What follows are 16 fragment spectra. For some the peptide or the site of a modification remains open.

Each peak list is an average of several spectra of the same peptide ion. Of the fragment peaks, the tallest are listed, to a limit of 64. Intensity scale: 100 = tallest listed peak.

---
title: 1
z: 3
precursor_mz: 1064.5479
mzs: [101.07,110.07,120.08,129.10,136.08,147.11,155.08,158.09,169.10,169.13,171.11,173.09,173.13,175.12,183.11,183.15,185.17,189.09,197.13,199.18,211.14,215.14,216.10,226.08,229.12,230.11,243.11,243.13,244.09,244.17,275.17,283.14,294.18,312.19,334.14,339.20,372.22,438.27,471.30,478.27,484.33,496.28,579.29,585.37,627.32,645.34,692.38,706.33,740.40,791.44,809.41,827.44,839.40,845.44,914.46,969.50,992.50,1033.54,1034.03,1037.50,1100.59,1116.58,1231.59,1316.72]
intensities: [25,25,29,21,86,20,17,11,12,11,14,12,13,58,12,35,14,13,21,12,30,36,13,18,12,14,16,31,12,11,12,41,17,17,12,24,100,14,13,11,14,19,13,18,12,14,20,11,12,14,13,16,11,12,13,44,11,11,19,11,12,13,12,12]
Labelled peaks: 101.07 (imm(Q)) | 129.10 (y1-H2O) | 136.08 (imm(Y)) | 147.11 (y1) | 189.09 (b2) | 275.17 (y3) | 283.14 (int(PGQ)) | 294.18 (int(PLT-H2O)) | 312.19 (int(PLT)) | 334.14 (b3-H2O) | 339.20 (int(PQI)) | 372.22 (y4) | 438.27 (int(PQIV)) | 471.30 (y5) | 579.29 (int(PGQAPQ))
Rank 1: TSYPGQAPQIVENQVTYPLTTTMLSVPGAK
Reliability: 60%

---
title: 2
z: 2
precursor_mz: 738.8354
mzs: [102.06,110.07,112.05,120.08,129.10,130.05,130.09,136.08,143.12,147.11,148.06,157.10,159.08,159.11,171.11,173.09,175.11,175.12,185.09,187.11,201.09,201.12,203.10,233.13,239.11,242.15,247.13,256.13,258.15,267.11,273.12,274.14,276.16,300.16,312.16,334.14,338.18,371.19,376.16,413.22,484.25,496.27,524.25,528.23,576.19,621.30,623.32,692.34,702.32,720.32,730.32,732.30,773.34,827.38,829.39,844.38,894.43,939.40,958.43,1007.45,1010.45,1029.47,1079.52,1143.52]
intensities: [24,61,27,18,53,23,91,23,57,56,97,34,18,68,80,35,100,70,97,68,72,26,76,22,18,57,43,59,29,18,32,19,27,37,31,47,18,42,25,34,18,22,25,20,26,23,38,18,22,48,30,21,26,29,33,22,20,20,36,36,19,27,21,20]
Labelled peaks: 102.06 (imm(E)) | 110.07 (imm(H)) | 130.05 (y1-H2O) | 148.06 (y1) | 175.11 (a2) | 185.09 (b2-H2O) | 203.10 (b2) | 247.13 (y2) | 256.13 (b3-H2O) | 273.12 (int(ANS)) | 274.14 (b3) | 300.16 (int(VEA)) | 338.18 (int(THV)) | 702.32 (a7) | 730.32 (b7) | 829.39 (b8) | 894.43 (b9-CH4SO) | 958.43 (b9) | 1029.47 (b10) | 1079.52 (b11-CH4SO)
Rank 1: TTAAM(+15.99)THVEANSVE
Reliability: 99%
PTMs: oxidation on M5
Cleavages seen: 8 of 13
Order not fixed by the main ion series: A4-H7, N11-S12

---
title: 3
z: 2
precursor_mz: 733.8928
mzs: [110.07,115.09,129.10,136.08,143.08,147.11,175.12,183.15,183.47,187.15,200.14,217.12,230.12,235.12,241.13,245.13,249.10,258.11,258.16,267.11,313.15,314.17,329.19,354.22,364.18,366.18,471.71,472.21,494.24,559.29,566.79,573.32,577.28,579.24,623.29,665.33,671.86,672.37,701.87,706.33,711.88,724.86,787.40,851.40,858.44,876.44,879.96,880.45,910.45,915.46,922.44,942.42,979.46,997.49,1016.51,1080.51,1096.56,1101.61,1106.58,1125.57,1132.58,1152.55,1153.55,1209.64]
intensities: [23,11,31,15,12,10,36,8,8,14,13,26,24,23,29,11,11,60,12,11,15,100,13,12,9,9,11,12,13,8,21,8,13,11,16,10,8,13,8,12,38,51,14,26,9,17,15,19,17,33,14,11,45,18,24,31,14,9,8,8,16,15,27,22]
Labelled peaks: 136.08 (imm(Y)) | 175.12 (y1) | 241.13 (b2-NH3) | 245.13 (y2-NH3) | 258.16 (b2) | 354.22 (b3-NH3) | 665.33 (y6-NH3) | 910.45 (y8) | 997.49 (y9) | 1096.56 (y10) | 1106.58 (b10) | 1209.64 (y11)
Rank 1: TRIVSPMTGYVSR
Reliability: 99%
PTMs: none
Cleavages seen: 6 of 12
Order not fixed by the main ion series: T1-R2, P6-Y10, V11-S12

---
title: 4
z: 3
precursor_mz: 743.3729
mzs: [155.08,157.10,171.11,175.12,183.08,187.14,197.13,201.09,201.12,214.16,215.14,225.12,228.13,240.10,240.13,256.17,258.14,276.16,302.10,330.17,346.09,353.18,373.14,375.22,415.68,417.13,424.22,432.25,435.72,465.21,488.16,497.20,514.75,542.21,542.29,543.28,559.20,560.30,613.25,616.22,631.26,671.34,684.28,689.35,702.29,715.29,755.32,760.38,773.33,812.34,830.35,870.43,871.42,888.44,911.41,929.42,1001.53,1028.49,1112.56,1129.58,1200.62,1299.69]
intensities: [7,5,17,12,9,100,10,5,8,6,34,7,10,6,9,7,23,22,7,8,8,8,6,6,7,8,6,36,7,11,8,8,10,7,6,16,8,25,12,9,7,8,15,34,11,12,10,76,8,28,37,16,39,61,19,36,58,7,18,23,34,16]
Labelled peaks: 157.10 (int(GV)) | 171.11 (int(VA)) | 183.08 (int(AE-H2O)) | 187.14 (a2) | 197.13 (b2-H2O) | 201.09 (int(AE)) | 215.14 (b2) | 228.13 (int(AGV)) | 256.17 (int(GVV)) | 258.14 (y2-H2O) | 276.16 (y2) | 302.10 (int(DDA)) | 330.17 (b3) | 346.09 (int(DDD)) | 373.14 (int(DDAA)) | 375.22 (y3) | 417.13 (int(DDDA)) | 432.25 (y4) | 435.72 (y8-H2O++) | 542.21 (b5-H2O) | 542.29 (y5-H2O) | 543.28 (y5-NH3) | 560.30 (y5) | 613.25 (b6-H2O) | 631.26 (b6) | 671.34 (y6-H2O) | 684.28 (b7-H2O) | 689.35 (y6) | 702.29 (b7) | 755.32 (b8-H2O) | 760.38 (y7) | 773.33 (b8) | 812.34 (b9-H2O) | 830.35 (b9) | 870.43 (y8-H2O) | 871.42 (y8-NH3) | 888.44 (y8) | 911.41 (b10-H2O) | 929.42 (b10) | 1001.53 (y9) | 1028.49 (b11) | 1112.56 (y10-NH3) | 1129.58 (y10) | 1200.62 (y11) | 1299.69 (y12)
Rank 1: TLDDDAAAGVVAQLQAEQGVEK
Reliability: 99%
PTMs: none
Cleavages seen: 17 of 21
Order not fixed by the main ion series: T1-L2, D4-A6, E21-K22

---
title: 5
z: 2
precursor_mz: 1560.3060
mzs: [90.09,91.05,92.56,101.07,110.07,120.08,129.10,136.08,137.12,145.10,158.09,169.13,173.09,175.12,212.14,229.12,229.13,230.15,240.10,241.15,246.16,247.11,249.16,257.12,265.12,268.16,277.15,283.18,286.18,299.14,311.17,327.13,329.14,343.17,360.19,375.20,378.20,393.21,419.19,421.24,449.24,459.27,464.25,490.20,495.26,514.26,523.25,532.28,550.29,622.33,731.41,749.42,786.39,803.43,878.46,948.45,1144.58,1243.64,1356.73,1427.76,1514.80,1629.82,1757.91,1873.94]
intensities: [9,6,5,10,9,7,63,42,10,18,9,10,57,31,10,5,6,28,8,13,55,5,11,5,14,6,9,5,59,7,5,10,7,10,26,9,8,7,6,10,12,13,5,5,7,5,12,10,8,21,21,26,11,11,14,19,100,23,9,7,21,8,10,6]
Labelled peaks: 101.07 (imm(Q)) | 136.08 (imm(Y)) | 145.10 (a2) | 158.09 (y1-NH3) | 173.09 (b2) | 175.12 (y1) | 212.14 (int(TK-H2O)) | 229.12 (int(LD)) | 229.13 (y2-NH3) | 230.15 (int(TK)) | 246.16 (y2) | 247.11 (int(YT-H2O)) | 249.16 (int(LY-CO)) | 257.12 (int(QQ)) | 265.12 (int(YT)) | 268.16 (b3-H2O) | 277.15 (int(LY)) | 286.18 (b3) | 299.14 (int(YY-CO)) | 327.13 (int(YY)) | 329.14 (int(AEQ)) | 343.17 (y3-NH3) | 360.19 (int(PVY)) | 375.20 (int(YTK-H2O)) | 378.20 (int(LYT)) | 393.21 (int(YTK)) | 421.24 (a4) | 449.24 (b4) | 459.27 (y4) | 464.25 (int(YTKA)) | 490.20 (int(YYY)) | 523.25 (int(PVYY)) | 532.28 (b5-H2O) | 550.29 (b5) | 622.33 (y5) | 731.41 (b7-H2O) | 749.42 (b7) | 878.46 (b8) | 948.45 (y7) | 1144.58 (y9) | 1243.64 (y10) | 1356.73 (y11) | 1427.76 (y12) | 1514.80 (y13) | 1629.82 (y14) | 1757.91 (y15)
Rank 1: TALYTKAEQQLDKDSAIVPVYYYVNAR
Reliability: 99%
PTMs: none
Cleavages seen: 18 of 26
Order not fixed by the main ion series: T1-A2, K6-A7, Q9-D12, P19-V20, V24-N25

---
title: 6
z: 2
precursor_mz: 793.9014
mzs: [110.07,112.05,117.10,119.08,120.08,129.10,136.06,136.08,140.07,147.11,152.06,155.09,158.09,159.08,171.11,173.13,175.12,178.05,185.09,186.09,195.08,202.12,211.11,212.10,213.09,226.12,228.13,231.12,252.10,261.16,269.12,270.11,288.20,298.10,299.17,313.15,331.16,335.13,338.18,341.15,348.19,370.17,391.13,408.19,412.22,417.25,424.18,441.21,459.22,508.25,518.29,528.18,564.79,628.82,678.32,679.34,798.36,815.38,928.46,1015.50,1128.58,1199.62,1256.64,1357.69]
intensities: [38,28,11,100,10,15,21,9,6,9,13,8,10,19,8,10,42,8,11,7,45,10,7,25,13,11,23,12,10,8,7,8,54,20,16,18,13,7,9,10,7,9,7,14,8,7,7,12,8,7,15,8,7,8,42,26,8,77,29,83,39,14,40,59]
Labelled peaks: 110.07 (imm(H)) | 158.09 (y1-NH3) | 159.08 (int(TG)) | 175.12 (y1) | 202.12 (a2) | 212.10 (b2-H2O) | 213.09 (b2-NH3) | 270.11 (int(HC(+57.02)-CO)) | 288.20 (y2) | 298.10 (int(HC(+57.02))) | 313.15 (b3-H2O) | 331.16 (b3) | 338.18 (int(SIH)) | 370.17 (b4-H2O) | 391.13 (int(C(+57.02)TE)) | 417.25 (y3) | 441.21 (b5-H2O) | 459.22 (b5) | 508.25 (y8++) | 518.29 (y4) | 528.18 (int(HC(+57.02)TE)) | 564.79 (y9++) | 628.82 (y11++) | 678.32 (y5) | 798.36 (y6-NH3) | 815.38 (y6) | 928.46 (y7) | 1015.50 (y8) | 1128.58 (y9) | 1199.62 (y10) | 1256.64 (y11) | 1357.69 (y12)
Rank 1: TQTGALSIHC(+57.02)TELR
Reliability: 99%
PTMs: carbamidomethylation on C10
Cleavages seen: 12 of 13
Order not fixed by the main ion series: T1-Q2

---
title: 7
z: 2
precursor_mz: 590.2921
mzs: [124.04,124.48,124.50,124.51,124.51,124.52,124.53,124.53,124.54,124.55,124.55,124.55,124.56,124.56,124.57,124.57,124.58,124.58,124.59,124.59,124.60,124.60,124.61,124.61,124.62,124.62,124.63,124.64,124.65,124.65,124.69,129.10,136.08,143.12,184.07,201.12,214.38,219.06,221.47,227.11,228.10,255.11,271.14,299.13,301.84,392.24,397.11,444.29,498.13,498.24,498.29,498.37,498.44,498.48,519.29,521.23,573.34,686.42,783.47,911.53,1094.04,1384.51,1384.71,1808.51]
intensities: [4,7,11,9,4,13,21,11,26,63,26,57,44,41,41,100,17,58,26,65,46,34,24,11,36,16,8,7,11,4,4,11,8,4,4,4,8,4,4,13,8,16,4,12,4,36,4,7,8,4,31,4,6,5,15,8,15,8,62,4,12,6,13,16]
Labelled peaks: 228.10 (b3-H3PO4) | 299.13 (b4-H3PO4) | 392.24 (y7++) | 397.11 (b4) | 444.29 (y4) | 573.34 (y5) | 686.42 (y6) | 783.47 (y7) | 911.53 (y9)
Rank 1: TS(+79.97)GAPLEGLVR
Reliability: 55%
Alternative assignments: T(+79.97)SGAPLEGLVR (35%)
These differ only in where the modification sits.

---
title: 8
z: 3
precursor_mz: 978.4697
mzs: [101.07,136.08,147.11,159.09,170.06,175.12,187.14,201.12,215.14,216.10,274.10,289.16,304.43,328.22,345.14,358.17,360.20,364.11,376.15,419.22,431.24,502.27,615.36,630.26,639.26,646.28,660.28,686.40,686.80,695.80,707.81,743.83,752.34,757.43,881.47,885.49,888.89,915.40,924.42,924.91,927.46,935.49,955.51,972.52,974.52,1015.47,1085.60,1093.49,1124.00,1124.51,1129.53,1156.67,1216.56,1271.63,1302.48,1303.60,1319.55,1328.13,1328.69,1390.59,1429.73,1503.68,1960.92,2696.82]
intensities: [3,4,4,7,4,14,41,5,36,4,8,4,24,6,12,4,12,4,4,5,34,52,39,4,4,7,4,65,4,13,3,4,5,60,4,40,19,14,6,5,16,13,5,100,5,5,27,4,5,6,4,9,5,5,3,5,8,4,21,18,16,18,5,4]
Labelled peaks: 101.07 (imm(Q)) | 136.08 (imm(Y)) | 175.12 (y1) | 187.14 (a2) | 201.12 (int(LS)) | 215.14 (b2) | 216.10 (int(SQ)) | 274.10 (int(TGD)) | 289.16 (y2) | 328.22 (b3) | 345.14 (int(TGDA)) | 358.17 (int(SQAA)) | 360.20 (y3) | 376.15 (int(LM(+15.99)D)) | 431.24 (y4) | 502.27 (y5) | 615.36 (y6) | 686.40 (y7) | 743.83 (b13-H2O++) | 757.43 (y8) | 885.49 (y9) | 924.91 (b17++) | 955.51 (y10-NH3) | 972.52 (y10) | 1085.60 (y11) | 1093.49 (b10-CH4SO) | 1124.51 (b21++) | 1216.56 (b23++) | 1303.60 (y25++) | 1328.69 (y14) | 1429.73 (y15)
Rank 1: TLLM(+15.99)DEQ(+0.98)DHGYALTGDALSQAAIAAANR
Reliability: 98%
PTMs: oxidation on M4 and deamidation on Q7
Cleavages seen: 15 of 27
Order not fixed by the main ion series: T1-L2, M4-L13, G15-A17

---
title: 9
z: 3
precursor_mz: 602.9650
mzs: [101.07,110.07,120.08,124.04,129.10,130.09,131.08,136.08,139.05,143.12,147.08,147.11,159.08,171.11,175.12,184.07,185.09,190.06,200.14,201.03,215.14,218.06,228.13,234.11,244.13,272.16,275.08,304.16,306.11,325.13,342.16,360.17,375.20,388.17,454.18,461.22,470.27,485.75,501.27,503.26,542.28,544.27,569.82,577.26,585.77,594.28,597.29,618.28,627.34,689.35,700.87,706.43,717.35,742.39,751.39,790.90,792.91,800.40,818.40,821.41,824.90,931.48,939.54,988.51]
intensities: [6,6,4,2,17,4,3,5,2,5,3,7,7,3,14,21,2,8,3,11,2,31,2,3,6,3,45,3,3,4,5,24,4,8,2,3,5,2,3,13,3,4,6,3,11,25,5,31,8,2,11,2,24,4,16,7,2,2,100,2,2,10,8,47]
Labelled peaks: 101.07 (imm(Q)) | 120.08 (imm(F)) | 131.08 (a2) | 147.08 (y1) | 159.08 (b2) | 234.11 (y2) | 306.11 (b3) | 470.27 (y9++) | 501.27 (y5) | 569.82 (y11++) | 597.29 (precursor-NH3+++) | 627.34 (y12++) | 700.87 (y13++) | 742.39 (y14-H2O++) | 751.39 (y14++) | 792.91 (y15-CH4SO++) | 824.90 (y15++) | 939.54 (y9)
Rank 1: TGM(+15.99)TFDAQPGRKPGISQ
Reliability: 90%
PTMs: oxidation on M3
Cleavages seen: 9 of 16
Order not fixed by the main ion series: T1-G2, A7-Q8, P9-K12, P13-I15

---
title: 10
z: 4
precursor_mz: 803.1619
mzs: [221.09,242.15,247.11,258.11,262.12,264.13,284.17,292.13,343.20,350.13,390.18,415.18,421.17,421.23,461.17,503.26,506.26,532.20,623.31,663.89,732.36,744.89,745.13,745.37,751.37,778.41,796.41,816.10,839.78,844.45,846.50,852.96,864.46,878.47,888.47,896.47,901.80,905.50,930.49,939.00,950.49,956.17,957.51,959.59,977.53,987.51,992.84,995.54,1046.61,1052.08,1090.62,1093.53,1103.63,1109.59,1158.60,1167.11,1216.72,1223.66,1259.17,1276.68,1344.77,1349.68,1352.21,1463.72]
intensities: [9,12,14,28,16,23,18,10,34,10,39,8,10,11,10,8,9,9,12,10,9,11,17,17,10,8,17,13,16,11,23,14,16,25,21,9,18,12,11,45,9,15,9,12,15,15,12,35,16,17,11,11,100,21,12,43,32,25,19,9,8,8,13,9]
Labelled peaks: 221.09 (int(YG)) | 242.15 (int(LQ)) | 258.11 (int(GEA)) | 284.17 (y2) | 350.13 (int(Q(+0.98)YG)) | 415.18 (int(ALDD)) | 421.17 (int(YGEA)) | 421.23 (y3) | 623.31 (y5) | 732.36 (y12++) | 751.37 (y6) | 778.41 (y20+++) | 796.41 (y13++) | 816.10 (y21+++) | 839.78 (y22+++) | 844.45 (y14-NH3++) | 852.96 (y14++) | 864.46 (y7) | 888.47 (y15++) | 901.80 (y24+++) | 939.00 (y16++) | 956.17 (y25+++) | 995.54 (y17++) | 1052.08 (y18++) | 1093.53 (y9) | 1109.59 (y19++) | 1158.60 (y20-NH3++) | 1167.11 (y20++) | 1223.66 (y21++) | 1259.17 (y22++) | 1349.68 (y11) | 1352.21 (y24++) | 1463.72 (y12)
Rank 1: TLQ(+0.98)YGEALDDLLTAIKNKQNDLQAMHHK
Reliability: 99%
PTMs: deamidation on Q3
Cleavages seen: 20 of 27
Order not fixed by the main ion series: T1-Q3, G5-E6, K18-Q19, N20-D21, A24-M25, H27-K28

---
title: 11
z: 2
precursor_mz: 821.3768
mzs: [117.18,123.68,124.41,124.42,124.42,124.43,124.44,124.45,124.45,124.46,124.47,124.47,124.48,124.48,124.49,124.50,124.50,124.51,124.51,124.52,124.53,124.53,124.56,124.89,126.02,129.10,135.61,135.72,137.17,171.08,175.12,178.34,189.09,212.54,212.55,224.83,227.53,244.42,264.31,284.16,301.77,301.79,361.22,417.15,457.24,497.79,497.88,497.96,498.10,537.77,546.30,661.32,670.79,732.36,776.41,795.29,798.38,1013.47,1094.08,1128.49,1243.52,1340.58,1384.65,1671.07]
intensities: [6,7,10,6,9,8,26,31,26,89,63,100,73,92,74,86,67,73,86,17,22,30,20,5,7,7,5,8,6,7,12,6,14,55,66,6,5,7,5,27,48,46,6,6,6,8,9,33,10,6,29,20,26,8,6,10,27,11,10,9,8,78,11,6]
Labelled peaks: 171.08 (b2-H2O) | 175.12 (y1) | 189.09 (b2) | 284.16 (b3-H2O) | 361.22 (y3) | 546.30 (y5) | 661.32 (y6) | 670.79 (y12++) | 798.38 (y7) | 1013.47 (y9) | 1128.49 (y10) | 1243.52 (y11) | 1340.58 (y12)
Rank 1: STLPDDSQHDGQSVR
Reliability: 99%
PTMs: none
Cleavages seen: 10 of 14
Order not fixed by the main ion series: S1-T2, S7-Q8, G11-Q12, S13-V14

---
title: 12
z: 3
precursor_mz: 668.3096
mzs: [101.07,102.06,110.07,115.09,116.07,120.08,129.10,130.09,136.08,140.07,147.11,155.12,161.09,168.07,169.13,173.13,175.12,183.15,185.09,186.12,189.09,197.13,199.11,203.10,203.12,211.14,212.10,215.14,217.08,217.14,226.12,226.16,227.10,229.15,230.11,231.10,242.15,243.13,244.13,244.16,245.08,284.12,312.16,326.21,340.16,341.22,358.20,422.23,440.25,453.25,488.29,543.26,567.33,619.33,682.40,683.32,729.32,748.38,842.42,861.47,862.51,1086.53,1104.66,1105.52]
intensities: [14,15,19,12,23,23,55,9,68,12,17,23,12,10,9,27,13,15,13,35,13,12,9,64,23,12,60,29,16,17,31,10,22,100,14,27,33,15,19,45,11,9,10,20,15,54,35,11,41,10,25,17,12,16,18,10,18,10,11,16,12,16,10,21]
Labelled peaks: 110.07 (imm(H)) | 120.08 (imm(F)) | 136.08 (imm(Y)) | 161.09 (a2) | 175.12 (y1) | 189.09 (b2) | 543.26 (y5) | 729.32 (y7) | 842.42 (y8) | 1086.53 (y10)
Rank 1: TSYSLSDYPFLADGSHSR
Reliability: 90%
PTMs: none
Cleavages seen: 6 of 17
Order not fixed by the main ion series: T1-S2, Y3-Y8, P9-F10, A12-D13, G14-S17

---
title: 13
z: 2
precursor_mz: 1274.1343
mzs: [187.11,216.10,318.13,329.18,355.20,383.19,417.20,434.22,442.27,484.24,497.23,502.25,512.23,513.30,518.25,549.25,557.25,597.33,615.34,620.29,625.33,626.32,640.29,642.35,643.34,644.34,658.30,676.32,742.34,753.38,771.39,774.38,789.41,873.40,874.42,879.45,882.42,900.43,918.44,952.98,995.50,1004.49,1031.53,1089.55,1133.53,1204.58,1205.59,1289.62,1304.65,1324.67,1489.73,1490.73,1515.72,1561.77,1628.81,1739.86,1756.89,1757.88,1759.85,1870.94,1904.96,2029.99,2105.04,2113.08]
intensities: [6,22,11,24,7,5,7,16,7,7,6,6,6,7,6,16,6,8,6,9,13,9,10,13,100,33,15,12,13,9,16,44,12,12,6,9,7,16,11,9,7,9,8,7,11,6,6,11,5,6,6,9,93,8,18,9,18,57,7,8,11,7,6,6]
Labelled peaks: 417.20 (y4-NH3) | 434.22 (y4) | 549.25 (y5) | 615.34 (a6) | 620.29 (y6) | 625.33 (b6-H2O) | 626.32 (b6-NH3) | 643.34 (b6) | 644.34 (b6 M+1) | 879.45 (y16++) | 952.98 (y17++) | 1205.59 (y11) | 1304.65 (y12) | 1324.67 (b12-H2O) | 1490.73 (y13) | 1561.77 (y14) | 1739.86 (y16-H2O) | 1757.88 (y16) | 1904.96 (y17) | 2105.04 (y19)
Rank 1: TN(+0.98)ILAEFPVAWVDKN(+0.98)VQAN(+0.98)GTEK
Reliability: 99%
PTMs: deamidation on N2, deamidation on N15 and deamidation on N19
Cleavages seen: 10 of 22
Order not fixed by the main ion series: T1-L4, A5-E6, P8-V9, D13-Q17, G20-K23

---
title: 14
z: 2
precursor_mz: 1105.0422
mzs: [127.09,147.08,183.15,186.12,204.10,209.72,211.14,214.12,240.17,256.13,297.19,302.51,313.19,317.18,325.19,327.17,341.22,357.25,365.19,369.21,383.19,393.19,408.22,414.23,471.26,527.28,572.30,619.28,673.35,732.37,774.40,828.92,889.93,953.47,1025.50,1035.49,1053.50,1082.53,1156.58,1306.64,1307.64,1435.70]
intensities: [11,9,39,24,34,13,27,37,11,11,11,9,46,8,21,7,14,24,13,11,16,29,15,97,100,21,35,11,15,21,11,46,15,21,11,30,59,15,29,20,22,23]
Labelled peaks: 147.08 (y1) | 183.15 (int(PL-CO)) | 204.10 (y2) | 211.14 (int(PL)) | 256.13 (b3) | 317.18 (y3) | 325.19 (int(GPLG)) | 365.19 (a4) | 369.21 (int(TGPL)) | 383.19 (int(PGVE)) | 393.19 (b4) | 414.23 (y4) | 471.26 (y5) | 572.30 (y6) | 619.28 (b6) | 673.35 (y7) | 732.37 (b7) | 774.40 (y8) | 1025.50 (a10) | 1035.49 (b10-H2O) | 1053.50 (b10) | 1156.58 (y12) | 1306.64 (b13) | 1307.64 (b13 M+1) | 1435.70 (b14)
Rank 1: TPGHPEIGYTPGVETTTGPLGQ
Reliability: 99%
PTMs: none
Cleavages seen: 14 of 21
Order not fixed by the main ion series: T1-G3, P5-E6, G8-T10, P11-V13

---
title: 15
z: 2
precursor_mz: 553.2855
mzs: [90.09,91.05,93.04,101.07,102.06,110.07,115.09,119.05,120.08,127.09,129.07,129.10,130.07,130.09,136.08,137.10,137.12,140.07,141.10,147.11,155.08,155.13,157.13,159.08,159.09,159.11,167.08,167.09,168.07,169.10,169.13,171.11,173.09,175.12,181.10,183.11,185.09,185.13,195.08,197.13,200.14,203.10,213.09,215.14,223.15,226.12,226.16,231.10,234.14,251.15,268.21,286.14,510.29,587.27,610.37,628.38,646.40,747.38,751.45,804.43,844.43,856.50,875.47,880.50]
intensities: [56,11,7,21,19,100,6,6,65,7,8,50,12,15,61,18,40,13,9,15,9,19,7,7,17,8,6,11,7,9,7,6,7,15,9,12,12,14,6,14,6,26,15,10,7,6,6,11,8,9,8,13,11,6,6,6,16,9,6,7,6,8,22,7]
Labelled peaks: 102.06 (imm(E)) | 129.10 (y1-H2O) | 130.09 (y1-NH3) | 147.11 (y1) | 159.09 (imm(W)) | 203.10 (a2) | 213.09 (b2-H2O) | 231.10 (b2) | 234.14 (y2) | 587.27 (b5) | 804.43 (y6) | 875.47 (y7)
Rank 1: TEAERVWSK
Reliability: 99%
PTMs: none
Cleavages seen: 5 of 8
Order not fixed by the main ion series: T1-E2, E4-R5, V6-W7

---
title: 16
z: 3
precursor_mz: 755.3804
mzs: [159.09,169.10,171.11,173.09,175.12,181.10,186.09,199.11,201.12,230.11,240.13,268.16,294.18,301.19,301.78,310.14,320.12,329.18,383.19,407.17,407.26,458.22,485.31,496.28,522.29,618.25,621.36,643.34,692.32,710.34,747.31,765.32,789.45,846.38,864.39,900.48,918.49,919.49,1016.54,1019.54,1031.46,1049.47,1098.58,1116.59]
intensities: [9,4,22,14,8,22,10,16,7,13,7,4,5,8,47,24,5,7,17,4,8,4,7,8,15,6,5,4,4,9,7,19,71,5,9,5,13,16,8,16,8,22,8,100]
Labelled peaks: 169.10 (int(PA)) | 171.11 (int(AV)) | 173.09 (b2) | 181.10 (int(PT-H2O)) | 186.09 (int(QG)) | 199.11 (int(PT)) | 230.11 (b3) | 268.16 (int(PAV)) | 294.18 (y2) | 301.19 (a4) | 329.18 (b4) | 383.19 (int(PAVD)) | 407.17 (int(C(+57.02)FV)) | 407.26 (y3) | 458.22 (b5) | 496.28 (int(PAVDL)) | 522.29 (y4) | 618.25 (b6) | 621.36 (y5) | 643.34 (int(PAVDLF)) | 747.31 (b7-H2O) | 765.32 (b7) | 789.45 (y7) | 846.38 (b8-H2O) | 864.39 (b8) | 900.48 (y8-H2O) | 918.49 (y8) | 919.49 (y8 M+1) | 1019.54 (y9) | 1031.46 (b10-H2O) | 1049.47 (b10) | 1098.58 (y10-H2O) | 1116.59 (y10)
Rank 1: TAGVEC(+57.02)FVQGVPTEPAVDLFK
Reliability: 99%
PTMs: carbamidomethylation on C6
Cleavages seen: 16 of 20
Order not fixed by the main ion series: T1-A2, Q9-G10, P15-A16, F20-K21

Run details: Sample: Escherichia coli. Method used for fragmentation: HCD.